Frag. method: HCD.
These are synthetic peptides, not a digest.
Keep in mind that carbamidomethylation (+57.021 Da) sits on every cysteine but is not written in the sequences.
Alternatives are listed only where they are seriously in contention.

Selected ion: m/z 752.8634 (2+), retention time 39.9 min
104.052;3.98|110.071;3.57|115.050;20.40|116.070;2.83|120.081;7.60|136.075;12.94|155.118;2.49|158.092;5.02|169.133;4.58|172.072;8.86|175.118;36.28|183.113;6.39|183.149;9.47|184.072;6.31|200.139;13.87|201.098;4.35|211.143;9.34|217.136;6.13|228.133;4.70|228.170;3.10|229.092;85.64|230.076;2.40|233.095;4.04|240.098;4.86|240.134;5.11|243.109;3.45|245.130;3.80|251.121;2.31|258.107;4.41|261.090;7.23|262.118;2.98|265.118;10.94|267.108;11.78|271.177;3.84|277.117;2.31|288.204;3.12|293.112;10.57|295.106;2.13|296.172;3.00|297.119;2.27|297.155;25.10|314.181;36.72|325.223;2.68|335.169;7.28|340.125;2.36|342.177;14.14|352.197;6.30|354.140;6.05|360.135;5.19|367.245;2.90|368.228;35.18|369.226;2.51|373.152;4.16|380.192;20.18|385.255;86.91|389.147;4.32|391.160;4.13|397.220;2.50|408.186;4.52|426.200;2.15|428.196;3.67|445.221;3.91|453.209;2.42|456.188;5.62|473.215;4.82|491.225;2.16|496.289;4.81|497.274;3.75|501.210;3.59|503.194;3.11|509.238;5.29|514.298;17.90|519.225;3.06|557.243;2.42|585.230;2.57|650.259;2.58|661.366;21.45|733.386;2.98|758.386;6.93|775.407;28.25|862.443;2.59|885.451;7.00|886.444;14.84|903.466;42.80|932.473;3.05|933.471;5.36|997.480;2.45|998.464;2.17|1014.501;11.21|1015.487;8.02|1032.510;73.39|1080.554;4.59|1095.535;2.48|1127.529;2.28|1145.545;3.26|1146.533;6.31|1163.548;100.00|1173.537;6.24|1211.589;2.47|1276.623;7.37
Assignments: y1 +R 175.118, y2 +I 288.204, y3 +P 385.255, y4 +E 514.298, y5 +F 661.366, y6 +N 775.407, y7 +Q 903.466, y8 +E 1032.510, y9 +M 1163.548, y10 +I 1276.623, b2 +GG 115.050, b3 +N 229.092, b4 +I 342.177, b5 +M 473.215, y1-NH3 158.092, y2-NH3 271.177, y3-H2O 367.245, y3-NH3 368.228, y4-H2O 496.289, y4-NH3 497.274, y6-NH3 758.386, y7-H2O 885.451, y7-NH3 886.444, y8-H2O 1014.501, y8-NH3 1015.487, y9-H2O 1145.545, b5-NH3 456.188, b6-NH3 585.230, a3 201.098, a4 314.181, a5 445.221, int. GN 172.072, int. PI-CO 183.149, int. NI-CO 200.139, int. PI 211.143, int. IM-CO 217.136, int. NI 228.133, int. ME-CO 233.095, int. EQ-H2O 240.098, int. QN 243.109, int. IM 245.130, int. EQ 258.107, int. ME 261.090, int. NF 262.118, int. FE 277.117, int. NFE-H2O 373.152, int. MEQ 389.147, int. NFE 391.160, int. MEQN 503.194, M immonium 104.052, F immonium 120.081
Likeliest peptide: GGNIMEQNFEPIR
Match confidence: 0.99
Modified residues: none
Theoretical neutral mass: 1503.7140 Da
Matched intensity: 77%
Order not shown by the fragments: none